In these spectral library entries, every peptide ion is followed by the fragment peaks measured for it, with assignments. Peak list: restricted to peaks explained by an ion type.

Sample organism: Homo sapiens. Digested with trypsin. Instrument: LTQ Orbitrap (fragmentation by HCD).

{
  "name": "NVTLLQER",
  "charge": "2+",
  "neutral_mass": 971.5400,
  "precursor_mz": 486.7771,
  "mass_to_charge": [175.119,186.124,214.120,297.157,432.220,545.306,658.390,759.437],
  "int": [1428,7051,705,772,1162,2285,1908,9999],
  "ion": ["y1","a2","b2","b3-H2O","y3","y4","y5","y6"]
}
Confidence: 98%

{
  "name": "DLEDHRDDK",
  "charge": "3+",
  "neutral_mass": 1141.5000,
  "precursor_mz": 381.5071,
  "mass_to_charge": [110.072,129.103,130.087,147.113,201.124,229.119,244.131,245.114,262.141,294.169,326.663,327.158,335.668,377.169,384.174,387.163,393.181,409.195,448.697,457.703,515.256,516.242,524.221,533.267,652.314,670.327,785.349],
  "int": [923,2265,1229,1200,9999,406,271,346,2345,230,729,515,2961,221,370,289,831,1307,1910,1284,340,273,1676,745,264,981,286],
  "ion": ["imm H","y1-H2O","y1-NH3","y1","a2","b2","y2-H2O","y2-NH3","y2","internal-HR","y5-H2O++","y5-NH3++","y5++","y3","y6-H2O++","internal-RDD","y6++","internal-DHR","y7-H2O++","y7++","y4-H2O","y4-NH3","internal-DHRD","y4","y5-H2O","y5","y6"]
}
Confidence: 99%

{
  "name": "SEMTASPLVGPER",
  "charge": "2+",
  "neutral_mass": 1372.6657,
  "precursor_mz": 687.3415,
  "mass_to_charge": [189.086,217.084,458.238,767.445,854.478,925.509,1026.574],
  "int": [1666,4611,2973,9999,7099,5039,3686],
  "ion": ["a2","b2","y4","y7","y8","y9","y10"]
}
Confidence: 99%

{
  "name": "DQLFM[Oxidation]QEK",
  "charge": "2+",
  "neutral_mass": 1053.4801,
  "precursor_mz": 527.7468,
  "mass_to_charge": [120.081,129.102,130.086,147.112,216.098,226.083,227.067,244.093,357.177,404.215,487.252,551.252,634.319,698.320,747.405,779.347,811.402],
  "int": [1350,6053,1130,1103,1344,1705,1834,9999,1095,1865,1289,2383,3358,7257,4293,1142,6491],
  "ion": ["imm F","y1-H2O","y1-NH3","y1","a2","b2-H2O","b2-NH3","b2","b3","y3","y4-CH4SO","y4","y5-CH4SO","y5","y6-CH4SO","b6","y6"]
}
Confidence: 99%